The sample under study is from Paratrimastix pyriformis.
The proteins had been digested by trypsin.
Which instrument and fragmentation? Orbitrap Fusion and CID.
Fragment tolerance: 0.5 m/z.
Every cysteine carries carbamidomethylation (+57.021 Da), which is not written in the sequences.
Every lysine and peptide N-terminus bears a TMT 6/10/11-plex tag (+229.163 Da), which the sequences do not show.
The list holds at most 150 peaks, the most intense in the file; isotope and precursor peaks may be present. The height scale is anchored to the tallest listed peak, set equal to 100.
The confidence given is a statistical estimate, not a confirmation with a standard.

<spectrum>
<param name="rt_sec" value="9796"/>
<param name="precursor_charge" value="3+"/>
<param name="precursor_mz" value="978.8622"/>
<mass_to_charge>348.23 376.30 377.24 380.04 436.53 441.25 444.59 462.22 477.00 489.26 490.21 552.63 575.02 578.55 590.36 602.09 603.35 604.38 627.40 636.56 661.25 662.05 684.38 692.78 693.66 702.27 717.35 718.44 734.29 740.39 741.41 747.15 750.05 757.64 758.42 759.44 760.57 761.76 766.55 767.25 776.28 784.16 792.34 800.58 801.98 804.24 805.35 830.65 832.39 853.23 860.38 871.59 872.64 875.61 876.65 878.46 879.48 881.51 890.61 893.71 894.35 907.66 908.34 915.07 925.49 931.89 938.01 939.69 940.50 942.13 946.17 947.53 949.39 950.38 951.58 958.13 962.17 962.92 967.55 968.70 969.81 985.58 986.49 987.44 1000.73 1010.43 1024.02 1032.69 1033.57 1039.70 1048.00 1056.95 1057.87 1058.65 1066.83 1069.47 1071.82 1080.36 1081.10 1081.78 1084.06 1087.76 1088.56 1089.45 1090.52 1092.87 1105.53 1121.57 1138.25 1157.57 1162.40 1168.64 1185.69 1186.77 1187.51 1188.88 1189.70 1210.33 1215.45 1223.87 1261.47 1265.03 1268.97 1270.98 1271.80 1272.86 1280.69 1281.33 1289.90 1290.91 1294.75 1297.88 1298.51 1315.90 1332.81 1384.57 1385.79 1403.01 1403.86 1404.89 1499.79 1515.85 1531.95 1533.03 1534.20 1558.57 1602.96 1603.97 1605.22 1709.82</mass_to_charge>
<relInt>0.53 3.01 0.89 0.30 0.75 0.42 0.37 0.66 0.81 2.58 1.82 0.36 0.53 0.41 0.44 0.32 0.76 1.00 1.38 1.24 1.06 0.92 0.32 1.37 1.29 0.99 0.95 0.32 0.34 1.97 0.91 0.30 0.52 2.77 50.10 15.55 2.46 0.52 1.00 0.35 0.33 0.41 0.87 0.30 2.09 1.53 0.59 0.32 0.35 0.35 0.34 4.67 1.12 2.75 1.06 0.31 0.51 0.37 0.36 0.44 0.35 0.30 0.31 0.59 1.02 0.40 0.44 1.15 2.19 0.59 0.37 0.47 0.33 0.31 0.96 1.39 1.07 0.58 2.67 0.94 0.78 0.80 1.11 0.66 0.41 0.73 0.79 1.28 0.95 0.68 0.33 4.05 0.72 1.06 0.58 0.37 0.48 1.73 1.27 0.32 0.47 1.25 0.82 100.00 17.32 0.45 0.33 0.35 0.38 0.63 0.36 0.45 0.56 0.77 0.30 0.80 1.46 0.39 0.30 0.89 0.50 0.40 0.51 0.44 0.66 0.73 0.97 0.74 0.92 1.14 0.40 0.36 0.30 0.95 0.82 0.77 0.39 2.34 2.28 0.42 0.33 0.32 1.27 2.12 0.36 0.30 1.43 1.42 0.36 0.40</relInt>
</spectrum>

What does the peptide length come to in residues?
22 residues.

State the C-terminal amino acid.
K, lysine.

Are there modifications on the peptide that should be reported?
Yes, the peptide carries oxidation on M13.

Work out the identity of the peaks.
y_1 at 376.30; y_2 at 489.26; b_11-H2O 2+ at 757.64; y_5 at 758.42; y_5 isotope at 759.44; b_12 2+ at 801.98; y_6 at 871.59; y_6 isotope at 872.64; b_13 2+ at 875.61; y_7-H2O at 967.55; y_7-H2O isotope at 968.70; b_17 2+ at 1089.45; b_10 at 1403.01; y_12 at 1533.03; y_12 isotope at 1534.20

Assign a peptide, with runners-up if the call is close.
FLLNSPWTTIEAM[Oxidation]EANLPGDLK
Confidence: 0.99

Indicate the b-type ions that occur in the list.
b10, b12, b13 and b17.

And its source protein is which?
pyruvate dehydrogenase (NADP(+)) (B0F472), residues 508 to 529; number of other genes with the same peptide: 1.

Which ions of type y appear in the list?
y1, y2, y5, y6 and y12.